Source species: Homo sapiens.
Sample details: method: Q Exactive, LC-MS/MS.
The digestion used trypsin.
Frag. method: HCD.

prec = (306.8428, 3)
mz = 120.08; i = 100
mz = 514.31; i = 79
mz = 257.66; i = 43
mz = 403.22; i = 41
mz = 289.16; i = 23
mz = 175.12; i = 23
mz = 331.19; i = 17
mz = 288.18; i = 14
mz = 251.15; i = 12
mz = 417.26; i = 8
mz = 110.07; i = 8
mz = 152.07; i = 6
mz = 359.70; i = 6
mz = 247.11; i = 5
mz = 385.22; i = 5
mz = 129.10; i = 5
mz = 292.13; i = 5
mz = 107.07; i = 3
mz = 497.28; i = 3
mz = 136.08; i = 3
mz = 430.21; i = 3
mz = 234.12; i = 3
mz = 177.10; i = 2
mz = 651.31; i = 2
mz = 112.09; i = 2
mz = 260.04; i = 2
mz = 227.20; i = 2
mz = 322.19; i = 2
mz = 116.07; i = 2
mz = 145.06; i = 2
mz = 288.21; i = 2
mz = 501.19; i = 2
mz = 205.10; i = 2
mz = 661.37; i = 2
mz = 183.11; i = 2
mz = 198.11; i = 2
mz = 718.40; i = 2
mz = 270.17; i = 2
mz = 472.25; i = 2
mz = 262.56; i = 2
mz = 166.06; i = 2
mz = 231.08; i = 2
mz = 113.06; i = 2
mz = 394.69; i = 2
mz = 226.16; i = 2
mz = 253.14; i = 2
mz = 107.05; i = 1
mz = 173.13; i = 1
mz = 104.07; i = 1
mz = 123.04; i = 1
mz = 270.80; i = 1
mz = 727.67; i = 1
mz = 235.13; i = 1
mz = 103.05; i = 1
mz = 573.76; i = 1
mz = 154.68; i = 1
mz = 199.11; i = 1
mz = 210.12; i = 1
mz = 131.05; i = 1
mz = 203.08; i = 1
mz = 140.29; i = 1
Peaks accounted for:
- 112.09: R-17 immonium
- 120.08: F immonium
- 145.06: SG internal
- 173.13: a2
- 175.12: y1
- 177.10: GF-28 internal
- 183.11: b2-18
- 205.10: GF internal
- 226.16: PK internal
- 257.66: y4(2+)
- 289.16: y2
- 292.13: SGF internal
- 331.19: y5(2+)
- 359.70: y6(2+)
- 403.22: y7(2+)
- 417.26: y3
- 497.28: y4-17
- 514.31: y4
- 661.37: y5
- 718.40: y6
Proposed sequence: ISGFPKNR
Conf.: 95%
Mods: none
Calculated monoisotopic mass: 917.5083 Da
Precursor error: -1.9 ppm
Cleavages seen: 7 of 7
Neutral mass: 917.507 Da